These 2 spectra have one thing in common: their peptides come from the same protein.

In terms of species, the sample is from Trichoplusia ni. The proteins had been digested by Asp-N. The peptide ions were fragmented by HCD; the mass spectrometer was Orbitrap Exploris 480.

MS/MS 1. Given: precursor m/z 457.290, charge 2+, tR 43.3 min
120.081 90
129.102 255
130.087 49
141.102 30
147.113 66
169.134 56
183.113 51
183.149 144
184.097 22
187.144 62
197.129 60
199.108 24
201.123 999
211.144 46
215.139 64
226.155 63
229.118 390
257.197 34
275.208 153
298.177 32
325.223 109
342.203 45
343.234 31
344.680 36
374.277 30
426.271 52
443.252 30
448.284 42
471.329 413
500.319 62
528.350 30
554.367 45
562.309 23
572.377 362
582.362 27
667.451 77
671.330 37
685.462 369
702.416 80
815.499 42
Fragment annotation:
m/z 147.113: y1 +K
m/z 275.208: y2 +K
m/z 374.277: y3 +V
m/z 471.329: y4 +P
m/z 572.377: y5 +T
m/z 685.462: y6 +L
m/z 343.234: y6²⁺
m/z 229.118: b2 +DL
m/z 342.203: b3 +L
m/z 443.252: b4 +T
m/z 129.102: y1-H2O
m/z 130.087: y1-NH3
m/z 257.197: y2-H2O
m/z 554.367: y5-H2O
m/z 667.451: y6-H2O
m/z 201.123: a2
m/z 448.284: p-H2O²⁺
m/z 169.134: internal PV-CO
m/z 187.144: internal LT-CO
m/z 197.129: internal PV
m/z 199.108: internal TP
m/z 215.139: internal LT
m/z 298.177: internal TPV
m/z 325.223: internal PVK
m/z 426.271: internal TPVK
Best candidate: DLLTPVKK (confident)

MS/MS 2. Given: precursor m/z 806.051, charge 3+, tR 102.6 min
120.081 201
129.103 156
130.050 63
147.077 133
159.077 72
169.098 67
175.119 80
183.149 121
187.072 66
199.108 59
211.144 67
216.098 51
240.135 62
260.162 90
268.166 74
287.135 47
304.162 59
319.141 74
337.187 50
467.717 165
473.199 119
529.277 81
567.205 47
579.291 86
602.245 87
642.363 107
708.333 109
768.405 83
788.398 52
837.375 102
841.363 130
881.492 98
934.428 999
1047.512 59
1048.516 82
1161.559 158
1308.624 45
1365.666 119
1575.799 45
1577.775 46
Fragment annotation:
m/z 175.119: y1 +R
m/z 304.162: y2 +E
m/z 579.291: y4 +FQ
m/z 708.333: y5 +E
m/z 837.375: y6 +E
m/z 934.428: y7 +P
m/z 467.717: y7²⁺
m/z 1047.512: y8 +L
m/z 1161.559: y9 +N
m/z 1308.624: y10 +F
m/z 1575.799: y13 +PIG
m/z 788.398: y13²⁺
m/z 187.072: b2 +DA
m/z 473.199: b5 +TNA
m/z 602.245: b6 +E
m/z 841.363: b9 +PAA
m/z 287.135: y2-NH3
m/z 159.077: a2
m/z 169.098: internal PA
m/z 183.149: internal PI-CO
m/z 211.144: internal PI
m/z 216.098: internal TN
m/z 240.135: internal PAA
m/z 268.166: internal PIG
m/z 319.141: internal GFN
m/z 337.187: internal PAAP
m/z 529.277: internal PIGFN
m/z 642.363: internal PIGFNL
m/z 120.081: immonium F
Best candidate: DATNAEPAAPIGFNLPEEFQER (confident)

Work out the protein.
Sequestosome-1-like isoform X1 (LOC113496361, A0A7E5VT66).

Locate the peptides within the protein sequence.
DATNAEPAAPIGFNLPEEFQER (433-454), DLLTPVKK (551-558).

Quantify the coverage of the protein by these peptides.
30 of 558 amino acid residues (5%).